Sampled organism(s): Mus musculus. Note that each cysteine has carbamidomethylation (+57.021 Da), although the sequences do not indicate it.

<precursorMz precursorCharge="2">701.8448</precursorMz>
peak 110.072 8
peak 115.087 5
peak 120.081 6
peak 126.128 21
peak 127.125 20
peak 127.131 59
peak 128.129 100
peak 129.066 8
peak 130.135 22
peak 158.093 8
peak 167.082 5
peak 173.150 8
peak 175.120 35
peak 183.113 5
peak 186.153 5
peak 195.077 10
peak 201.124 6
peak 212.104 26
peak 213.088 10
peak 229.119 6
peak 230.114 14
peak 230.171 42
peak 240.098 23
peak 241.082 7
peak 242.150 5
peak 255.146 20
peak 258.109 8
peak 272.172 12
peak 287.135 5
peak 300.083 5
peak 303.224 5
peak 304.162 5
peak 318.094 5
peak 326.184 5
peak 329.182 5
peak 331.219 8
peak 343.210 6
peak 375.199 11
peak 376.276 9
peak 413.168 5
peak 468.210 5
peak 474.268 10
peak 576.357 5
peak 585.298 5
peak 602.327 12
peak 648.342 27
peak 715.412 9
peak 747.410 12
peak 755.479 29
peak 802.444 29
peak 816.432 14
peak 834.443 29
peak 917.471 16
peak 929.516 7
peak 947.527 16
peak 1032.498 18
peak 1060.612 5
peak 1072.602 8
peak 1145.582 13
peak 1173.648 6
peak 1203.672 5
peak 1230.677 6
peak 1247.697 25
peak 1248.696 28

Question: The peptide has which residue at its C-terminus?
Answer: R (arginine).

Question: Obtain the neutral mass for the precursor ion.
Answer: 1401.675 Da, from (m/z − 1.00728) × 2.

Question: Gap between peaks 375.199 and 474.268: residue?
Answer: Gap 99.069: valine (V), residue mass 99.068.

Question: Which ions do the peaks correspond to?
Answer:
- y1, 175.120
- y2, 304.162
- y3, 375.199
- y4, 474.268
- y5, 602.327
- y6, 715.412
- y7, 802.444
- y8, 917.471
- y9, 1032.498
- y10, 1145.582
- b2, 258.109
- y1-NH3, 158.093
- y2-NH3, 287.135
- y5-NH3, 585.298
- b2-H2O, 240.098
- b2-NH3, 241.082
- b4-H2O, 468.210
- a2, 230.114
- N(+0.98)DS-H2O internal, 300.083
- N(+0.98)DS internal, 318.094
- SLQ internal, 329.182

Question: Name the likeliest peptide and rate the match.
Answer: QELN(+0.98)DSLQVAER
Estimated confidence: 99%